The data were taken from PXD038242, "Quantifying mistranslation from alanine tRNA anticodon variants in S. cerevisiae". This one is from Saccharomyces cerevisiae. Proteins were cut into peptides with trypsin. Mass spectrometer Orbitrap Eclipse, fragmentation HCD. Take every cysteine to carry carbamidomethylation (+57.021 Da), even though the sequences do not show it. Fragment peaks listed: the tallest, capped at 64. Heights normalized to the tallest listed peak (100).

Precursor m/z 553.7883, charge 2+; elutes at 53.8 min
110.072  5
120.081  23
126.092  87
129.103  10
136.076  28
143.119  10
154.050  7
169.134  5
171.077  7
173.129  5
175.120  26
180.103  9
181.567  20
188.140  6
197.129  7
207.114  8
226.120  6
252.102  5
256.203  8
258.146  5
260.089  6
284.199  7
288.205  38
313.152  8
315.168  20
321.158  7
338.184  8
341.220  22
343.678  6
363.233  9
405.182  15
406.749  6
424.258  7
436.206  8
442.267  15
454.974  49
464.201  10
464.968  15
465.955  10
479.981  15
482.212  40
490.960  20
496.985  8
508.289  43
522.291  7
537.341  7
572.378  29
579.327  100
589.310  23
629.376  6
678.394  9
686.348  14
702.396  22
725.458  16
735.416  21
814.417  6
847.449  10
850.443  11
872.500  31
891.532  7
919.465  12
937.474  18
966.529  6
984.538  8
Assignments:
126.092	imm. K(ac)-NH3
143.119	imm. K(ac)
171.077	b2-CH4SO
175.120	y1
288.205	y2
405.182	b3
589.310	y4
702.396	y5
872.500	y6
Possible identities:
  SM(+15.99)K(+42.01)IWDIR | 0.90
PTMs: oxidation on M2 and acetylation on K3
Calculated monoisotopic mass: 1105.5590 Da
Error: +2.7 ppm
Share of listed intensity explained: 25%
Protein match: U3 small nucleolar RNA-associated protein 7 (UTP7, P40055)
Residues: 297-304
Precursor neutral mass: 1105.562 Da
Stretches of unproven order: S1-M2, W5-D6